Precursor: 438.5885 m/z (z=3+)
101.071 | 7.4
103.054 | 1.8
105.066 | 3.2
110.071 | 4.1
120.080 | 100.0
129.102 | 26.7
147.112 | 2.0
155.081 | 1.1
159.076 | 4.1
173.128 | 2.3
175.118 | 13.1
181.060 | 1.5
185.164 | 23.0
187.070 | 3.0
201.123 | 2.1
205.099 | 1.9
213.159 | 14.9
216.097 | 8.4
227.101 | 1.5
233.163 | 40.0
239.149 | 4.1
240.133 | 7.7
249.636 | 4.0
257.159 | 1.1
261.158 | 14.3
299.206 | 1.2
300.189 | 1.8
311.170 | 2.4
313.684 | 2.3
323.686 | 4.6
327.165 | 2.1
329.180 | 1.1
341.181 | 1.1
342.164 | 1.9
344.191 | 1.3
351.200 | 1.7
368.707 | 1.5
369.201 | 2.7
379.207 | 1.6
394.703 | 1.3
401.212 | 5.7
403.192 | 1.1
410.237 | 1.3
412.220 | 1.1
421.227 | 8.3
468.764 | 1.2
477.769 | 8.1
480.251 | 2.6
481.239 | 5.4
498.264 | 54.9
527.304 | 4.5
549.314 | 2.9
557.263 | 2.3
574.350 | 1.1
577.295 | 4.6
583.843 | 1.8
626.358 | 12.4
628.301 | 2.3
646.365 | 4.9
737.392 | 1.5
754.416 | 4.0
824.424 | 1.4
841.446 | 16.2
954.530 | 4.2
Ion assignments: 175.118 y1 +R | 401.212 y3 +PE | 498.264 y4 +P | 249.636 y4^2 | 626.358 y5 +K | 313.684 y5^2 | 754.416 y6 +Q | 841.446 y7 +S | 421.227 y7^2 | 954.530 y8 +L | 477.769 y8^2 | 527.304 y9^2 +V | 583.843 y10^2 +L | 261.158 b2 +FL | 480.251 y4-H2O | 481.239 y4-NH3 | 737.392 y6-NH3 | 368.707 y6-H2O^2 | 369.201 y6-NH3^2 | 824.424 y7-NH3 | 412.220 y7-H2O^2 | 468.764 y8-H2O^2 | 233.163 a2 | 173.128 int. LS-CO | 185.164 int. LV-CO | 201.123 int. LS | 213.159 int. LV | 216.097 int. SQ | 227.101 int. PE | 257.159 int. QK | 300.189 int. VLS | 311.170 int. LSQ-H2O | 329.180 int. LSQ | 344.191 int. SQK | 101.071 imm. Q | 120.080 imm. F
Interpretation: FLVLSQKPPER (prob. 99%)
PTMs: none
Molecular formula: C61H100N16O16
Precursor mass error: -5.1 ppm
Explained intensity: 80%
Bond coverage: 9 of 10
Observed mass: 1312.744 Da
Residues the ladder does not order: P9-E10

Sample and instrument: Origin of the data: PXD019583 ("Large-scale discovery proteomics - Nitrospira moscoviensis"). The biological source of the sample is Nitrospira moscoviensis. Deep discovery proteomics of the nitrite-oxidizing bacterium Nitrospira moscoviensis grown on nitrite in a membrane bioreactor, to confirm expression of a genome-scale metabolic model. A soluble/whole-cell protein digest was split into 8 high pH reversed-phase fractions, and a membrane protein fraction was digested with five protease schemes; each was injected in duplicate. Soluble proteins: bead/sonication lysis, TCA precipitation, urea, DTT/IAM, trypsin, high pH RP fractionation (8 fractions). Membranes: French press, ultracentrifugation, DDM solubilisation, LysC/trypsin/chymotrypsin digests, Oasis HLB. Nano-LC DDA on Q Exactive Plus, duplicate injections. Sample conditions: run type: fraction series; strain: M-1; genome: NZ_CP011801.1; material: cells; medium: NOB mineral salts medium with nitrite; setting: membrane bioreactor, steady state; extract: soluble protein fraction, high pH reversed-phase fractionated; fraction: high pH fraction 6. Cleavage enzyme: trypsin.